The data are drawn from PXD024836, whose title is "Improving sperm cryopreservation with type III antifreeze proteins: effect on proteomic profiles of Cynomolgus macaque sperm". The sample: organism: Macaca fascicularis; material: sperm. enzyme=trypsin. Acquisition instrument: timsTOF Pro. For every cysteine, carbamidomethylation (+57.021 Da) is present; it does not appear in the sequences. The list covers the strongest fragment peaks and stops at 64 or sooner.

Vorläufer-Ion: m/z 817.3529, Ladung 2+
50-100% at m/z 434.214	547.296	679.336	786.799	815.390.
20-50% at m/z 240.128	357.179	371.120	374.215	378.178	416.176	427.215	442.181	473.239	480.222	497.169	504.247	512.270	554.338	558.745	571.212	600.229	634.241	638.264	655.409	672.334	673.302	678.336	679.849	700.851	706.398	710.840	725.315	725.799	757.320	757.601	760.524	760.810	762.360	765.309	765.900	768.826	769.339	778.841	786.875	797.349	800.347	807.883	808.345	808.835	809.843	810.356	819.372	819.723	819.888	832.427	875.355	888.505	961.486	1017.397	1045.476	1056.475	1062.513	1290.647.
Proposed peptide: PSGDMTETHMLCVR 0.99
PTMs: only the fixed ones; Formula: C65H108N20O23S3; Calculated mass: 1632.7058 Da; Error: -8.9 ppm; Explained intensity: 22%; Neutral mass: 1632.691 Da
Peak annotations: 547.296 y4; 434.214 y3; 815.390 y6; 678.336 y5; 725.315 y12²⁺; 768.826 y13²⁺; 571.212 b6-H2O; 808.345 precursor-H2O²⁺; 1045.476 y8; 808.835 precursor-NH3²⁺